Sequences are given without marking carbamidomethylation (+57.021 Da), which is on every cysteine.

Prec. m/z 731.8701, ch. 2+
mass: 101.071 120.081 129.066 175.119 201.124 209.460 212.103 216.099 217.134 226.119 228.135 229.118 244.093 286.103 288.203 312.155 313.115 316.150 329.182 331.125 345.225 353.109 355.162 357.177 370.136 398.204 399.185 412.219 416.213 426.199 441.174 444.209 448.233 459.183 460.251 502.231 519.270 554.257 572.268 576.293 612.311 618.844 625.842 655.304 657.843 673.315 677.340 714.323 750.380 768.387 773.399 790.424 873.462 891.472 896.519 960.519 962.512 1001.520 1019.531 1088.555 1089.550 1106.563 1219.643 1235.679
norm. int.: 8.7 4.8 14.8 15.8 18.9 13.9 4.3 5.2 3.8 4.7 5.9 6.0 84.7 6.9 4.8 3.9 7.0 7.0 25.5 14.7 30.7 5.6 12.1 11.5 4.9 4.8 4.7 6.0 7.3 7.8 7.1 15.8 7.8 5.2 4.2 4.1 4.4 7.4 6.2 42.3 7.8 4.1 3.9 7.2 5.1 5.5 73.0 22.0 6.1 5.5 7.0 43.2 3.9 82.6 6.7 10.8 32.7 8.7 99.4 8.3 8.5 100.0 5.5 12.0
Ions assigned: 175.119 = y1 +R | 288.203 = y2 +L | 448.233 = y3 +C | 519.270 = y4 +A | 576.293 = y5 +G | 677.340 = y6 +T | 790.424 = y7 +L | 891.472 = y8 +T | 962.512 = y9 +A | 1019.531 = y10 +G | 1106.563 = y11 +S | 1219.643 = y12 +L | 129.066 = b2 +GA | 244.093 = b3 +D | 357.177 = b4 +L | 444.209 = b5 +S | 572.268 = b7 +GA | 673.315 = b8 +T | 773.399 = y7-NH3 | 873.462 = y8-H2O | 1001.520 = y10-H2O | 1088.555 = y11-H2O | 426.199 = b5-H2O | 554.257 = b7-H2O | 655.304 = b8-H2O | 768.387 = b9-H2O | 101.071 = a2 | 216.099 = a3 | 329.182 = a4 | 416.213 = a5 | 201.124 = internal-LS | 229.118 = internal-DL | 316.150 = internal-DLS | 1089.550 = y11-H2O 13C
Assignment: GADLSGATLTGACLR 99%
Modifications: only the fixed ones | Formula: C59H103N19O22S | Theoretical neutral mass: 1461.7246 Da | Mass error: +0.7 ppm | Backbone bonds with an ion: 13 of 14

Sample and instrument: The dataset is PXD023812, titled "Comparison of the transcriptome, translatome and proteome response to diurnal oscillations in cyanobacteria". The sample is from Synechocystis sp. PCC 6803 substr. GT-I. Experimental condition: strain: PCC 6803 substrain GT-I; material: cells; medium: BG-11; setting: turbidostat photobioreactor, artificial day-night light regime, 7% CO2. Protease for the digest: trypsin. Measured on Q Exactive HF (HCD).